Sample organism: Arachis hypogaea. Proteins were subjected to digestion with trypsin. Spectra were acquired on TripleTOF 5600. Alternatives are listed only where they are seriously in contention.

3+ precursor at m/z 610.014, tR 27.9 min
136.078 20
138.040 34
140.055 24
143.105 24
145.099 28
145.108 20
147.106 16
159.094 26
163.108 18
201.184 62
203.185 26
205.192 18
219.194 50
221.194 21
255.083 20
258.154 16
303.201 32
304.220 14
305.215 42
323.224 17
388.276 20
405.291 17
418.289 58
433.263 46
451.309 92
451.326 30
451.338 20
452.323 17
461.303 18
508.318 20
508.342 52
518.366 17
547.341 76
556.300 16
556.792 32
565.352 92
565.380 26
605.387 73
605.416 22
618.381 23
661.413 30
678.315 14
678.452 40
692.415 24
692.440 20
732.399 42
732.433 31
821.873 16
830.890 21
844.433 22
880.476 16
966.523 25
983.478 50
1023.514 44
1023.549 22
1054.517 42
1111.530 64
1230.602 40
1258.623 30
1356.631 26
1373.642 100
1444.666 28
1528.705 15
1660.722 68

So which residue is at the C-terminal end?
K, that is, lysine.

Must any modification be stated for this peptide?
Yes, the peptide has an iTRAQ 8-plex tag on the N-terminus and an iTRAQ 8-plex tag on K12.

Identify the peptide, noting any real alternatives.
(itraq8)-IEANFSGLSPGK(itraq8) [0.99]

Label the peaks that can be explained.
| m/z | ion |
|---|---|
| 303.201 | y3++ |
| 305.215 | whole tag |
| 418.289 | b1 |
| 451.326 | y1 |
| 508.342 | y2 |
| 547.341 | b2 |
| 605.387 | y3 |
| 618.381 | b3 |
| 692.415 | y4 |
| 732.433 | b4 |
| 966.523 | b6 |
| 1023.549 | b7 |

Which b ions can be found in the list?
b1, b2, b3, b4, b6 and b7.

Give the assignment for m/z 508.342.
m/z 508.342: y2, the last 2 residues (GK), charge 1+.

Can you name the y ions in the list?
y1, y2, y3 and y4.

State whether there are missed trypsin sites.
No site was missed.